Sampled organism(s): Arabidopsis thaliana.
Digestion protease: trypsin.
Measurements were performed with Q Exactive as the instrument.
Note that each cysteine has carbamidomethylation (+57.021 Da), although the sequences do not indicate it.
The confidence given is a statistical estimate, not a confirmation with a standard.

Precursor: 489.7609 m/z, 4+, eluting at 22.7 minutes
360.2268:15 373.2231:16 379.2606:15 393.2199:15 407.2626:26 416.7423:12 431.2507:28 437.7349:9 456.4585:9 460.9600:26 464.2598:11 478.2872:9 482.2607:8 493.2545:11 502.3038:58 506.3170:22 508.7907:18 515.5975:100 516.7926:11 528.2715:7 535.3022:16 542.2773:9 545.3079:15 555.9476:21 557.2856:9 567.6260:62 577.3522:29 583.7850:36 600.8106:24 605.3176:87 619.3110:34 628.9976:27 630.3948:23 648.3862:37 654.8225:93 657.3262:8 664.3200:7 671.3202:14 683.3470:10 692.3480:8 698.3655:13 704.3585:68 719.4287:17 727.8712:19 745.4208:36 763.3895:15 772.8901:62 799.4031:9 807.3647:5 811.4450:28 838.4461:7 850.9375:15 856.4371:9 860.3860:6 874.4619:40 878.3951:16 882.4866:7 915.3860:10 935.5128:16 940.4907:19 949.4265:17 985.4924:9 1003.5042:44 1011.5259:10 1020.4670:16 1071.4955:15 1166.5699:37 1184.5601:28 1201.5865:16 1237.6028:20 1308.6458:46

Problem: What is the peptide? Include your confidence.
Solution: AALGVHVAAYEEDKAAAAAK - firm

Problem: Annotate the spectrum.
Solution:
ion	m/z
y4	360.2268
y9^2	437.7349
y10-H2O^2	493.2545
y6	502.3038
y15^3	515.5975
y17^3	567.6260
y11^2	583.7850
y18^3	605.3176
y12^2	619.3110
y19^3	628.9976
y7	630.3948
b7	648.3862
y13^2	654.8225
y14^2	704.3585
b8	719.4287
b14^2	727.8712
y8	745.4208
b15^2	763.3895
y15^2	772.8901
y17^2	850.9375
y9-H2O	856.4371
y9	874.4619
b10-H2O	935.5128
y10-H2O	985.4924
y10	1003.5042
y11	1166.5699
y12	1237.6028
y13	1308.6458